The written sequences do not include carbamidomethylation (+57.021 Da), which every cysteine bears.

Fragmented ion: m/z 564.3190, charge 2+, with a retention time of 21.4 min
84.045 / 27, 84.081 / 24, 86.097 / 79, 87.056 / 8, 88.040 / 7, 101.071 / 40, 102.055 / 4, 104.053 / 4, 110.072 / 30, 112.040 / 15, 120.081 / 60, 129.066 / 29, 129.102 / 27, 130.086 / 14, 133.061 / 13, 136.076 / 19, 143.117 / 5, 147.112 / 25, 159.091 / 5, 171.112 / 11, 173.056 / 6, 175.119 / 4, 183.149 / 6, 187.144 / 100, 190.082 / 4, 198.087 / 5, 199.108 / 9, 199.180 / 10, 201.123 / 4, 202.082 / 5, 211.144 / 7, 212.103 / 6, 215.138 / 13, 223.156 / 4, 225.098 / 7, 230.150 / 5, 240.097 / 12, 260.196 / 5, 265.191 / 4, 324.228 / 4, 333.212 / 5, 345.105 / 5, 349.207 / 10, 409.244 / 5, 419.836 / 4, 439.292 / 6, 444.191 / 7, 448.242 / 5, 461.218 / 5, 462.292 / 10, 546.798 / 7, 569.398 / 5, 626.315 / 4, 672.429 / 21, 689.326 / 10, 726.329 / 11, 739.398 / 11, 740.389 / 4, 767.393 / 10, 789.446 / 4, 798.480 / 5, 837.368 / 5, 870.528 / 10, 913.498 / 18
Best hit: (ac)-SQPTPIITTK
Reliability: near certain
Could also be: none in contention
Mods: acetylation on the N-terminus; Formula: C50H86N12O17; Calculated mass: 1126.6234 Da; Explained intensity: 37%; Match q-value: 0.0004; Taxon: Saccharomyces cerevisiae; Neutral mass: 1126.623 Da; Order not fixed by the main ion series: S1-Q2, P3-T4, P5-I6
Ion assignments: {"imm(Q-NH3)": 84.045, "imm(K-NH3)": 84.081, "imm(L/I)": 86.097, "imm(Q)": 101.071, "a1+": 102.055, "y1-H2O+": 129.102, "y1-NH3+": 130.086, "y1+": 147.112, "y2-H2O+": 230.150, "b2-H2O+": 240.097, "PII internal": 324.228, "y3+": 349.207, "PTPI internal": 409.244, "y4+": 462.292, "y6+": 672.429, "y8+": 870.528}

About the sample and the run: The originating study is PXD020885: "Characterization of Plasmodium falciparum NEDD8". The biological material was derived from Saccharomyces cerevisiae. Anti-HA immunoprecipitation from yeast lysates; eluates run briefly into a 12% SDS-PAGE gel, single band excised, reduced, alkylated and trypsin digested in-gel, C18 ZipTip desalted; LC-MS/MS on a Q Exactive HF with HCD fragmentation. Experimental condition: strain: BY4741; material: anti-HA immunoprecipitate of cell lysate; genotype: wild type; treatment: anti-HA immunoprecipitation; medium: YPD; extract: in-gel tryptic digest. The sample was digested using trypsin. Instrument used: Q Exactive HF. Fragmentation used: HCD.